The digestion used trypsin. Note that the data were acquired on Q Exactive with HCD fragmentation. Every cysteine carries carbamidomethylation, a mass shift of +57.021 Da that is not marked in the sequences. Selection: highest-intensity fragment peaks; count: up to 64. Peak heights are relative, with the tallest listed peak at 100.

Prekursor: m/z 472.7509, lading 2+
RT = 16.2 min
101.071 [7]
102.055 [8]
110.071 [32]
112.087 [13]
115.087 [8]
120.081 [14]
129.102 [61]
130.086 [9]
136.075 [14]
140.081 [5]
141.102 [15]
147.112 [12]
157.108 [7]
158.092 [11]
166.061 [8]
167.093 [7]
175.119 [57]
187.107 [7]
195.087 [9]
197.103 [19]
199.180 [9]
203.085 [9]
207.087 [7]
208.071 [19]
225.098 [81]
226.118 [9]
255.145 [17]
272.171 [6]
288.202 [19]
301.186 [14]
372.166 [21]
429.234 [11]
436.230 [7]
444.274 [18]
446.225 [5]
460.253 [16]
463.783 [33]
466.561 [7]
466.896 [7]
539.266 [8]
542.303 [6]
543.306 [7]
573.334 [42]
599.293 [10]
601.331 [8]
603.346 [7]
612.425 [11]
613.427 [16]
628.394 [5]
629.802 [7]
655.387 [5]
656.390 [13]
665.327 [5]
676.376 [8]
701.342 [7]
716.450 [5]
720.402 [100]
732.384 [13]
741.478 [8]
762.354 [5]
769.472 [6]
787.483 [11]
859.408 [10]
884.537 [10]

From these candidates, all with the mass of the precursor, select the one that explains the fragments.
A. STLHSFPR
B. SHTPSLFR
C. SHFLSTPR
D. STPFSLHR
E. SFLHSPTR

C = SHFLSTPR. b and y ions that find a matching peak: 3 for A, 4 for B, 8 for C, 2 for D and 3 for E.

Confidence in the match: very high
Peak identities: y1 = 175.119, y2 = 272.171, y4 = 460.253, y5 = 573.334, y6 = 720.402, y7^2 = 429.234, b2 = 225.098, b3 = 372.166, y1-H2O = 157.108, y1-NH3 = 158.092, y2-NH3 = 255.145, b2-H2O = 207.087, a2 = 197.103, immonium H = 110.071, immonium R-NH3 = 112.087, immonium F = 120.081